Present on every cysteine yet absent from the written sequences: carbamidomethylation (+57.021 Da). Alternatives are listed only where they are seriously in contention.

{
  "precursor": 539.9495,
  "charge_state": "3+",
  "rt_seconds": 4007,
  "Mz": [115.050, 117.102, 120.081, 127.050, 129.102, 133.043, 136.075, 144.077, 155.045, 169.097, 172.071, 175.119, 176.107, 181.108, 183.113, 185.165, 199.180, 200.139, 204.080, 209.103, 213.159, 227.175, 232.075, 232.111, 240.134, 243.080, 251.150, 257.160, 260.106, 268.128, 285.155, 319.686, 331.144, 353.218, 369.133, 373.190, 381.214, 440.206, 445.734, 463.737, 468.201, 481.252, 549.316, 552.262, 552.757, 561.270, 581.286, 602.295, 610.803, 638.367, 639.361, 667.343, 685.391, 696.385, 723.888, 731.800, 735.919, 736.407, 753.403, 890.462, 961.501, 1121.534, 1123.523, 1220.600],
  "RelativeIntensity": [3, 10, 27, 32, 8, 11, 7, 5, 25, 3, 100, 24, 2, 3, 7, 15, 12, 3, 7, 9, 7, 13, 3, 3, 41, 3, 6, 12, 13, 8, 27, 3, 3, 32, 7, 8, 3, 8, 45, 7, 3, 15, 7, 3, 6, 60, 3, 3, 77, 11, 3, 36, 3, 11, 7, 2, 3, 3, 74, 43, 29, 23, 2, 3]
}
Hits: {"GNLLVCAHGFNFIR": "confident, 99%"}
Mods: only the fixed ones
Precursor mass error: +1.3 ppm
Intensity explained: 79%
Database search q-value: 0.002
Protein match: Cytosolic purine 5'-nucleotidase (Nt5c2, Q3V1L4)
Measured neutral mass: 1616.827 Da
Termini: one end was not made by the enzyme
Order not shown by the fragments: G1-N2, N11-I13
Fragment assignments: 120.081 is immonium F; 133.043 is immonium C(cam); 144.077 is a2+; 155.045 is b2-NH3+; 172.071 is b2+; 175.119 is y1+; 181.108 is AH-CO internal; 185.165 is LV-CO internal; 199.180 is LL-CO internal; 204.080 is CA-CO internal; 209.103 is AH internal; 213.159 is LV internal; 227.175 is LL internal; 232.075 is CA internal; 232.111 is VC-CO internal; 257.160 is a3+; 260.106 is VC internal; 268.128 is b3-NH3+; 285.155 is b3+; 331.144 is VCA internal; 369.133 is CAH internal; 373.190 is LVC internal; 381.214 is b4-NH3+; 445.734 is y7++; 468.201 is VCAH internal; 481.252 is y8++; 549.316 is y4+; 552.757 is y9-NH3++; 561.270 is y9++; 602.295 is y10-NH3++; 610.803 is y10++; 667.343 is y11++; 696.385 is y5+; 723.888 is y12++; 753.403 is y6+; 890.462 is y7+; 961.501 is y8+; 1121.534 is y9+; 1220.600 is y10+

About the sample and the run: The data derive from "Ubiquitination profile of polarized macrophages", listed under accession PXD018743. Organism of origin: Mus musculus. Sample details: material: macrophages; treatment: interleukin-4; extract: K-ε-GG ubiquitin remnant peptide enrichment. The digesting enzyme was trypsin. Precursors were fragmented using HCD; instrument: Q Exactive.